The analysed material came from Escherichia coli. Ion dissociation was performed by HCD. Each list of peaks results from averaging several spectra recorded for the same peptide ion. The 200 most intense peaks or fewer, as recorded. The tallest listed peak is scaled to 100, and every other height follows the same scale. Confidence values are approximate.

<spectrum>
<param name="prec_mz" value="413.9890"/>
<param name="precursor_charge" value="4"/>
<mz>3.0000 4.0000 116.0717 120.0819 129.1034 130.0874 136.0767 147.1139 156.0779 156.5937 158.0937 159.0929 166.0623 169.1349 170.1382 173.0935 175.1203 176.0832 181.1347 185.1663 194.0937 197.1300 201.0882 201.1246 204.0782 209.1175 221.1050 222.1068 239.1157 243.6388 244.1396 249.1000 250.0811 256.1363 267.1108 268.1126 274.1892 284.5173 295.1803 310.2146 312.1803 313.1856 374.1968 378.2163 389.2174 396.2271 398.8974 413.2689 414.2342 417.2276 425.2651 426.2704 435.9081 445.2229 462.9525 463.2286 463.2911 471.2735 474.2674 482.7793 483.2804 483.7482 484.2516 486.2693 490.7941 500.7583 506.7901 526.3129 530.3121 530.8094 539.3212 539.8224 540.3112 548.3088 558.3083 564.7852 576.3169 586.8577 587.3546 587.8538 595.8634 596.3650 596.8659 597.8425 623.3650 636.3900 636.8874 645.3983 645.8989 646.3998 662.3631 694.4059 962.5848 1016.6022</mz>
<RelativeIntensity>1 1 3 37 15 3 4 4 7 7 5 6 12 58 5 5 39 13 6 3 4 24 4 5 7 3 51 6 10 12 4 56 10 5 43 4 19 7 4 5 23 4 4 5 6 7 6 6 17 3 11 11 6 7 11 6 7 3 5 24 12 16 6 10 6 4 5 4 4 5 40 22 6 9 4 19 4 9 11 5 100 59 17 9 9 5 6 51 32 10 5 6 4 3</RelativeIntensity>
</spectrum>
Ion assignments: y1 +R (175.12) | y2 +H (312.18) | y2(2+) (156.59) | y3 +L (425.27) | y4 +T (526.31) | y5 +P (623.37) | y6 +A (694.41) | y8(2+) +NR (482.78) | y9(2+) +L (539.32) | y10(2+) +L (595.86) | y11(2+) +V (645.40) | y12(3+) +P (462.95) | b2 +EH (267.11) | b4 +PV (463.23) | b5 +L (576.32) | y1-17 (158.09) | y8-17(2+) (474.27) | y9-18(2+) (530.31) | y9-17(2+) (530.81) | y10-18(2+) (586.86) | y10-17(2+) (587.35) | y11-18(2+) (636.39) | y11-17(2+) (636.89) | b2-18 (249.10) | b4-18 (445.22) | b5-18 (558.31) | b8-18(2+) (471.27) | b9-18(2+) (506.79) | a2 (239.12) | PV-28 internal (169.13) | PV internal (197.13) | PVL internal (310.21) | PV-28 internal iso1 (170.14) | b2 iso1 (268.11) | y2 iso1 (313.19) | y12(3+) iso1 (463.29) | y8(2+) iso1 (483.28) | y9(2+) iso1 (539.82) | y10-17(2+) iso1 (587.85) | y10(2+) iso1 (596.37) | y10(2+) iso2 (596.87) | y11(2+) iso1 (645.90) | y11(2+) iso2 (646.40)
Hits:
- EHPVLLNRAPTLHR [99%]
Monoisotopic mass: 1651.9271 Da | Backbone bonds with an ion: 11 of 13 | Order not shown by the fragments: E1-H2, N7-R8